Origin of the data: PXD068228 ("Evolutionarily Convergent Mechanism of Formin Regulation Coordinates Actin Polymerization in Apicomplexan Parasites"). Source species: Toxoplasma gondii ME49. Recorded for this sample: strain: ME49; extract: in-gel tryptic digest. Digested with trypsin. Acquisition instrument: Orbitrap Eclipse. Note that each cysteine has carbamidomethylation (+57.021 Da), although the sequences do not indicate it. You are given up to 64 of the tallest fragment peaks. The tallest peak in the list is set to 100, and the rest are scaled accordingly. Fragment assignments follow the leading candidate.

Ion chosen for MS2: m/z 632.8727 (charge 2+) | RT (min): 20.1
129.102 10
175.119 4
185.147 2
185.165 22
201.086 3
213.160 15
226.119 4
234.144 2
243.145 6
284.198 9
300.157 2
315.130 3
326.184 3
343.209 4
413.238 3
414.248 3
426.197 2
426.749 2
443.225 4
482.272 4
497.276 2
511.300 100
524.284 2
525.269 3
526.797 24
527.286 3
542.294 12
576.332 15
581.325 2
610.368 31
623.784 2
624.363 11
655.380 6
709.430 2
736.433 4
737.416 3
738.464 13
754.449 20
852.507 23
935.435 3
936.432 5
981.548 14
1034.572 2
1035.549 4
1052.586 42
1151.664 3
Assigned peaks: {"y_1": 175.119, "y_3": 343.209, "y_4": 414.248, "y_5": 511.300, "y_6": 610.368, "y_7": 738.464, "y_8": 852.507, "y_9": 981.548, "y_10": 1052.586, "y_10^2": 526.797, "y_11": 1151.664, "y_11^2": 576.332, "b_2": 213.160, "b_3": 284.198, "b_4": 413.238, "b_5": 527.286, "b_6": 655.380, "b_7": 754.449, "y_3-17": 326.184, "y_9-18^2": 482.272, "y_10-18": 1034.572, "b_7-18": 736.433, "b_7-17": 737.416, "a_2": 185.165, "precursor-17^2": 624.363, "AE internal": 201.086, "NK internal": 243.145, "VAE internal": 300.157, "AEN internal": 315.130, "AENK internal": 443.225}
Best match: IVAENKVPAPAR [99%]
Mods: none
Precursor error: +0.7 ppm
Explained intensity: 87%
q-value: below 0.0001
Organism: Toxoplasma gondii
Precursor neutral mass: 1263.731 Da